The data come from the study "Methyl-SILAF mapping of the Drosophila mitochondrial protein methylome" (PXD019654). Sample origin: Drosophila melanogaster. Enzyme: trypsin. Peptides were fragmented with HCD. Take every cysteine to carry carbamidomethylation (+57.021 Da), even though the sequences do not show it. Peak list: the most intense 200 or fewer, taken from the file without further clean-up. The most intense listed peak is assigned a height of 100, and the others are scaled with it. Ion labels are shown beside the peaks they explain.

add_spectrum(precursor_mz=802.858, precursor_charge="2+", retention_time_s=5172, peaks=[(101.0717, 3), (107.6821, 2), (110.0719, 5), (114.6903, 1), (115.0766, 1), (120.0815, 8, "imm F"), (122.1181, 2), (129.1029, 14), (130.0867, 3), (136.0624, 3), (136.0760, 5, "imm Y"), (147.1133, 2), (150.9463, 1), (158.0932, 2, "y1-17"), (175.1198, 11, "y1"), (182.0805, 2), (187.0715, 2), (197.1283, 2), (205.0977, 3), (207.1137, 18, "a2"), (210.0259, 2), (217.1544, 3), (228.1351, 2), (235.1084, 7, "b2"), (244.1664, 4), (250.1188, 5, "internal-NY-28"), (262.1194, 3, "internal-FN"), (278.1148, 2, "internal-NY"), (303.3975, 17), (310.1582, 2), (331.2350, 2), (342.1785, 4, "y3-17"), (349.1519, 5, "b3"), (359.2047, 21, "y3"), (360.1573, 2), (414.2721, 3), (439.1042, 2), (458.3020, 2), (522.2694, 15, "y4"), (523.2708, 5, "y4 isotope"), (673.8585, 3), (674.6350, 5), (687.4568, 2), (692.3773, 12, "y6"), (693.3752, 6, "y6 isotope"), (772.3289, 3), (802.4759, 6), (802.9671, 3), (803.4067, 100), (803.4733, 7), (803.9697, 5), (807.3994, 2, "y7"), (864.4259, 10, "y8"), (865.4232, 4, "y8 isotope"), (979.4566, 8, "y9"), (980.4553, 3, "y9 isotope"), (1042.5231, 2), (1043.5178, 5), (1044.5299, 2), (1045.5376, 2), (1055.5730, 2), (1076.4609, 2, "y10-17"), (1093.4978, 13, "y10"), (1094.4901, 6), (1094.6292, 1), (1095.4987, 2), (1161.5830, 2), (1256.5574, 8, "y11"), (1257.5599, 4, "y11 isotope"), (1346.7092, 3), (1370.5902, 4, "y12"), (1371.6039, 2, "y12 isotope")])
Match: SFNYNDGDGIYPSR
Reliability: very strong
Other possibilities: none
Modified residues: none
Molecular formula: C70H97N19O25
Theoretical neutral mass: 1603.6903 Da
Explained intensity: 43%
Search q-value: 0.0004
Neutral mass: 1603.701 Da